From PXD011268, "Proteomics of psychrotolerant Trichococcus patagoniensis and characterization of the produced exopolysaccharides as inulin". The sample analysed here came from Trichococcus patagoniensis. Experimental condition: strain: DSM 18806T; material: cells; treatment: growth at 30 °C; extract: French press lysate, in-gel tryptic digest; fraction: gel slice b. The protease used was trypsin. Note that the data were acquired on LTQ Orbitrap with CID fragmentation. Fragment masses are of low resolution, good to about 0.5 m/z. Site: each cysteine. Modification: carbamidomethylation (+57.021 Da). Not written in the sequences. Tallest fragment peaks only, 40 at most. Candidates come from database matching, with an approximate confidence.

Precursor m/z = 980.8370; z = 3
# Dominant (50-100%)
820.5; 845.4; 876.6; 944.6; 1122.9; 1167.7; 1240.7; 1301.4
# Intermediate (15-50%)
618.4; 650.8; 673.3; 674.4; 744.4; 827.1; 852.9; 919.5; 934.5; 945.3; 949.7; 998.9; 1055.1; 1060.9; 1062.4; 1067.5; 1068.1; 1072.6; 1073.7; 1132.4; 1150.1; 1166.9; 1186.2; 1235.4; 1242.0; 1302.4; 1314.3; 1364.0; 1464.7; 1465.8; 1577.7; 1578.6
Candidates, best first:
#1 ALEFFAQHELDYIQYQVTAADKALR	99%
PTMs: none | Bonds covered: 15 of 24 | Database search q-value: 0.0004 | Protein's organism: Trichococcus patagoniensis | Order not fixed by the main ion series: A1-L2, A6-Q7, H8-E9, L10-D11, A20-R25
Ion assignments:
618.4 → y11++
673.3 → y6
744.4 → y7
820.5 → y14++
845.4 → y8
876.6 → y22+++
919.5 → y23+++
934.5 → y16++
944.6 → y9
998.9 → b16++ or y17++
1067.5 → y18++
1072.6 → y10
1073.7 → y10 M+1
1166.9 → y20++
1235.4 → y11
1240.7 → y21++
1301.4 → b11
1302.4 → b11 M+1
1314.3 → y22++
1464.7 → b12
1465.8 → b12 M+1
1577.7 → b13